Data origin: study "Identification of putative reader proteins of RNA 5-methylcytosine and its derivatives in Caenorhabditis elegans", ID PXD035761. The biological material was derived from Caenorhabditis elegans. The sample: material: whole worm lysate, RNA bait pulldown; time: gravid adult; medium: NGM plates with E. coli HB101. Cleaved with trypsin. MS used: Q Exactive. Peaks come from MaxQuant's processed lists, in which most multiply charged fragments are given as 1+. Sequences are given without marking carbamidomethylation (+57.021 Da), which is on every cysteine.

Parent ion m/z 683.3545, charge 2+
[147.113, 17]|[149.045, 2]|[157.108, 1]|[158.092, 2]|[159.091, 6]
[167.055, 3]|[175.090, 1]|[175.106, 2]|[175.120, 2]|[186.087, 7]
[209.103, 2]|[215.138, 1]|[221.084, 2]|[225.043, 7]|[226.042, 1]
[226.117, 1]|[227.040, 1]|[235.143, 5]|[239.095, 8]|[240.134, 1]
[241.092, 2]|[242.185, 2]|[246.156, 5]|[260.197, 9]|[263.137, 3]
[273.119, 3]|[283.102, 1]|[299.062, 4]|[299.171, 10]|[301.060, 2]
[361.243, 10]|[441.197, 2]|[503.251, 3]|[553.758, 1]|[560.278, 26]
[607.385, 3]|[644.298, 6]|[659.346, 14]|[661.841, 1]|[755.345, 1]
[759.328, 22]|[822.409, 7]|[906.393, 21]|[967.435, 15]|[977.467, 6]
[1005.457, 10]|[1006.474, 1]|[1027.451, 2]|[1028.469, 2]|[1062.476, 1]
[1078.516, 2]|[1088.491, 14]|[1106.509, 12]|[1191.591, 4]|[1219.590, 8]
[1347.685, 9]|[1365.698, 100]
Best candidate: RTAAEN[Deamidated]DFVTLK - good, 90%
Modified residues: deamidation on N6
Calculated monoisotopic mass: 1364.6936 Da
Bond coverage: 6 of 11
From protein: Keratin, type II cytoskeletal 2 epidermal (KRT2, P35908)
Taxon: Homo sapiens
Peak labels: y(1) at 147.113, y(2) at 260.197, y(3) at 361.243, y(5) at 607.385, b(6) at 644.298, b(7) at 759.328, b(8) at 906.393, b(9) at 1005.457, b(10) at 1106.509, b(10)^2 at 553.758, b(11) at 1219.590, y(2)-18 at 242.185, y(11)-18 at 1191.591, b(10)-18 at 1088.491, a(9) at 977.467, a(10) at 1078.516, parent at 1365.698